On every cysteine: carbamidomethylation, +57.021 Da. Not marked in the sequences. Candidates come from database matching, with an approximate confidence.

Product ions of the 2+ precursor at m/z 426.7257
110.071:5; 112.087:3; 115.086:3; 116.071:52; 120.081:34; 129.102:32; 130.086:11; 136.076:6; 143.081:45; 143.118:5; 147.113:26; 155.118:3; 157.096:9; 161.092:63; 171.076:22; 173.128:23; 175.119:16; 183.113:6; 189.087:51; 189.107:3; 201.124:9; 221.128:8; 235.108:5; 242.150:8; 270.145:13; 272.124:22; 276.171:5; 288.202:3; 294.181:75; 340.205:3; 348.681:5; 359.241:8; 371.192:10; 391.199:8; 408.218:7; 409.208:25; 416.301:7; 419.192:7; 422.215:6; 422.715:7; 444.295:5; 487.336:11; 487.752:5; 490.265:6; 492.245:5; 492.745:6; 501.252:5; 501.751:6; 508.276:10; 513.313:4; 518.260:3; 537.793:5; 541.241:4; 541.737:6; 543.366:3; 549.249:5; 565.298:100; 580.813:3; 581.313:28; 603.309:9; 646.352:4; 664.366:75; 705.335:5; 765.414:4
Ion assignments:
* 120.081 = F immonium
* 129.102 = y_1-H2O
* 130.086 = y_1-NH3
* 147.113 = y_1
* 157.096 = internal VG
* 161.092 = a_2
* 171.076 = b_2-H2O
* 173.128 = internal TV-CO
* 183.113 = internal TV-H2O
* 189.087 = b_2
* 201.124 = internal TV
* 270.145 = b_3-H2O
* 272.124 = internal GVD
* 276.171 = y_2-H2O
* 294.181 = y_2
* 371.192 = internal VGVD
* 391.199 = y_3-H2O
* 409.208 = y_3
* 419.192 = internal GVDF
* 490.265 = y_4-H2O
* 508.276 = y_4
* 565.298 = y_5
* 646.352 = y_6-H2O
* 664.366 = y_6
* 765.414 = y_7
Proposed sequence: STVGVDFK (99%)
Precursor error: -2.4 ppm
Intensity explained: 66%
Bond coverage: 7 of 7
Precursor neutral mass: 851.437 Da
Stretches of unproven order: none

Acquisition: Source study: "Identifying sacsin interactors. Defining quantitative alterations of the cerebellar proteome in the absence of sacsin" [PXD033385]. The study covers Homo sapiens and Mus musculus. Mouse cerebellum lysed in 8 M urea, in-solution trypsin digestion, label-free nLC-ESI-MS/MS on Orbitrap Exploris 480; sacsin immunoprecipitation eluates from differentiated SH-SY5Y cells analysed on Q Exactive HF. The sample: strain: C57BL/6; material: cerebellum; genotype: wild type; extract: whole tissue lysate (8 M urea); method: Orbitrap Exploris 480. The digest was prepared with trypsin. Ions fragmented via HCD.